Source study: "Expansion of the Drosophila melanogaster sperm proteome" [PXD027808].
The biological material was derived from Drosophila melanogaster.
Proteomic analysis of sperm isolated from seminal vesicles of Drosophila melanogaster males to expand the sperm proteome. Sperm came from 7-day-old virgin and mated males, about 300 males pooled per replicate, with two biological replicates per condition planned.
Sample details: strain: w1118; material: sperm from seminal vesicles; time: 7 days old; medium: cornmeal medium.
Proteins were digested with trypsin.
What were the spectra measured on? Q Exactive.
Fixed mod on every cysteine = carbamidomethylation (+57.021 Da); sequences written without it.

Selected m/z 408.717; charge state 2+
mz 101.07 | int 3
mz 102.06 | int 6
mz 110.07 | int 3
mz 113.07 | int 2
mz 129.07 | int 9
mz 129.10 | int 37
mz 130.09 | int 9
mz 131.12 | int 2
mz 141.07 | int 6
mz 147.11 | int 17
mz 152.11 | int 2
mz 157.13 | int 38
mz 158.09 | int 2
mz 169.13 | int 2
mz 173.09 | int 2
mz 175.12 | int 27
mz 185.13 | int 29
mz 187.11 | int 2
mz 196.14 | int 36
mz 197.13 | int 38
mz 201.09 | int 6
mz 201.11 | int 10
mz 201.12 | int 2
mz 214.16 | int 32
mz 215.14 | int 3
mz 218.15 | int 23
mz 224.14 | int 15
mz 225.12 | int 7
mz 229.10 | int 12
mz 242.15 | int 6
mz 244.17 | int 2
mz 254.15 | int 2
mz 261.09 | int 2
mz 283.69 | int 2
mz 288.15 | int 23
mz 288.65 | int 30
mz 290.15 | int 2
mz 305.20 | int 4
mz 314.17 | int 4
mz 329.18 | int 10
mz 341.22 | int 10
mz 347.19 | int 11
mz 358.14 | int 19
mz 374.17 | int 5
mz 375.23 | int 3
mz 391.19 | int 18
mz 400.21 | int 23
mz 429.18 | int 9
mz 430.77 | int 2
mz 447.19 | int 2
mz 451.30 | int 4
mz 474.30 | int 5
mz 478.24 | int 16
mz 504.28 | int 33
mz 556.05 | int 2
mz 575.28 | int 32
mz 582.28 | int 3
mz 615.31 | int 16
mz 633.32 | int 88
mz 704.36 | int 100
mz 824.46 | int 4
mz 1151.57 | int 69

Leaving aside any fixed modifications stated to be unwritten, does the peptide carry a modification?
None.

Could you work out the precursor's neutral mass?
By the relation M = (m/z − 1.00728) × 2, M is 815.419 Da.

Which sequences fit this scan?
QLPMEAK, 0.99

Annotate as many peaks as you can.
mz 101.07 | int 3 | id a1
mz 102.06 | int 6 | id immonium E
mz 110.07 | int 3 | id unknown
mz 113.07 | int 2 | id unknown
mz 129.07 | int 9 | id unknown
mz 129.10 | int 37 | id y1-H2O
mz 130.09 | int 9 | id y1-NH3
mz 131.12 | int 2 | id unknown
mz 141.07 | int 6 | id unknown
mz 147.11 | int 17 | id y1
mz 152.11 | int 2 | id unknown
mz 157.13 | int 38 | id unknown
mz 158.09 | int 2 | id unknown
mz 169.13 | int 2 | id unknown
mz 173.09 | int 2 | id unknown
mz 175.12 | int 27 | id unknown
mz 185.13 | int 29 | id unknown
mz 187.11 | int 2 | id unknown
mz 196.14 | int 36 | id unknown
mz 197.13 | int 38 | id unknown
mz 201.09 | int 6 | id unknown
mz 201.11 | int 10 | id unknown
mz 201.12 | int 2 | id y2-NH3
mz 214.16 | int 32 | id a2
mz 215.14 | int 3 | id unknown
mz 218.15 | int 23 | id y2
mz 224.14 | int 15 | id b2-H2O
mz 225.12 | int 7 | id b2-NH3
mz 229.10 | int 12 | id unknown
mz 242.15 | int 6 | id b2
mz 244.17 | int 2 | id unknown
mz 254.15 | int 2 | id unknown
mz 261.09 | int 2 | id unknown
mz 283.69 | int 2 | id unknown
mz 288.15 | int 23 | id y5^2
mz 288.65 | int 30 | id unknown
mz 290.15 | int 2 | id unknown
mz 305.20 | int 4 | id unknown
mz 314.17 | int 4 | id unknown
mz 329.18 | int 10 | id y3-H2O
mz 341.22 | int 10 | id unknown
mz 347.19 | int 11 | id y3
mz 358.14 | int 19 | id PME internal
mz 374.17 | int 5 | id unknown
mz 375.23 | int 3 | id unknown
mz 391.19 | int 18 | id unknown
mz 400.21 | int 23 | id unknown
mz 429.18 | int 9 | id PMEA internal
mz 430.77 | int 2 | id unknown
mz 447.19 | int 2 | id unknown
mz 451.30 | int 4 | id unknown
mz 474.30 | int 5 | id unknown
mz 478.24 | int 16 | id y4
mz 504.28 | int 33 | id unknown
mz 556.05 | int 2 | id unknown
mz 575.28 | int 32 | id y5
mz 582.28 | int 3 | id unknown
mz 615.31 | int 16 | id unknown
mz 633.32 | int 88 | id unknown
mz 704.36 | int 100 | id unknown
mz 824.46 | int 4 | id unknown
mz 1151.57 | int 69 | id unknown

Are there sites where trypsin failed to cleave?
Zero.

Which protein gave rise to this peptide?
Male fertility factor kl3 (kl-3, A8Y5B7), residues 1619 to 1625.

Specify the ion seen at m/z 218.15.
The peak at m/z 218.15 is the ion y2, which here means the last 2 residues (AK), charge 1+.